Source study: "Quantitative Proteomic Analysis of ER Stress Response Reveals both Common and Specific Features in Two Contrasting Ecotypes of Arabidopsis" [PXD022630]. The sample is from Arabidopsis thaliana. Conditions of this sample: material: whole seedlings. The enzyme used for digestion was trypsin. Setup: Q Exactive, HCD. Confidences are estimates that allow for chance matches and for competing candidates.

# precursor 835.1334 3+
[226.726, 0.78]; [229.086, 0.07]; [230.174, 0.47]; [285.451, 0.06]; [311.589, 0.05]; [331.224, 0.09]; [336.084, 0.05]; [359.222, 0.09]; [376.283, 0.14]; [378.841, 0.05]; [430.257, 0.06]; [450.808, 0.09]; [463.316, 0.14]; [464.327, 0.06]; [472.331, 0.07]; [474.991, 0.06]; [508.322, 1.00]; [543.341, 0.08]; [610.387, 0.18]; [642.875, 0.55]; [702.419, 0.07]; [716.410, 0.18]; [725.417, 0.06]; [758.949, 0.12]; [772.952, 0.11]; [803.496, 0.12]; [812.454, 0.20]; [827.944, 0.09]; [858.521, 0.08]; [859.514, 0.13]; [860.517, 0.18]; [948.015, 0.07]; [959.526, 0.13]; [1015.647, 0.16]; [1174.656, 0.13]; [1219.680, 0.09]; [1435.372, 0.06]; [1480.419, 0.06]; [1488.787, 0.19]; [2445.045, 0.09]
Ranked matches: {"(+229.16)-EALK(+229.16)DPGDFLFSDFSK(+229.16)": "near certain, 99%"}
Elemental formula: C108[13C]12H182N21[15N]3O33
Monoisotopic mass: 2502.3615 Da
Cleavages seen: 13 of 15
Neutral mass: 2502.378 Da
Peak assignments: 230.174 = tag ion, 331.224 = a1, 359.222 = b1, 376.283 = y1, 430.257 = b2, 450.808 = b4++, 463.316 = y2, 464.327 = y2 M+1, 508.322 = b5++, 543.341 = b3, 610.387 = y3, 642.875 = b8++, 716.410 = b9++, 725.417 = y4, 772.952 = b10++, 812.454 = y5, 959.526 = y6, 1015.647 = b5, 1219.680 = y8, 1488.787 = y11